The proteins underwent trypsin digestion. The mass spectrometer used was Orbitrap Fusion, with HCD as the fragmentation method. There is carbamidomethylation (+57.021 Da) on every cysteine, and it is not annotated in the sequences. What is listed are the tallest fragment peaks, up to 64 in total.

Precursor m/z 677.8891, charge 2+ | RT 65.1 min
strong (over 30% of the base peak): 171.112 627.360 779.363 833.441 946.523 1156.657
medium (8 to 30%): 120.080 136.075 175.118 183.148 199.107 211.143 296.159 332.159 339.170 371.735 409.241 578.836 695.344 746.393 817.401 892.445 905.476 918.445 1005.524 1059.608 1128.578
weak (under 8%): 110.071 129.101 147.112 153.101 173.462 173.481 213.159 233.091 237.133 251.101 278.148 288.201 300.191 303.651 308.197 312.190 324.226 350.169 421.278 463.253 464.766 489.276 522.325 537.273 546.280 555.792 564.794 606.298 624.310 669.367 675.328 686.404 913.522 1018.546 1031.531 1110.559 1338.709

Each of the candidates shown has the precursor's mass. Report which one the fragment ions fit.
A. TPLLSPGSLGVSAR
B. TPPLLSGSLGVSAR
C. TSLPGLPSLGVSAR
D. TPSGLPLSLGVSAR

TPPLLSGSLGVSAR, labeled B.

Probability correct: 0.99
Matched peaks: 175.118 y1 +R, 489.276 y5, 833.441 y9, 946.523 y10 +L, 1059.608 y11 +L, 1156.657 y12 +P, 578.836 y12(2+), 627.360 y13(2+) +P, 199.107 b2 +TP, 296.159 b3 +P, 409.241 b4 +L, 522.325 b5 +L, 464.766 y10-18(2+), 278.148 b3-18, 171.112 a2, 669.367 p-17(2+), 183.148 internal-PL-28, 211.143 internal-PL, 308.197 internal-PPL, 324.226 internal-PLL, 421.278 internal-PPLL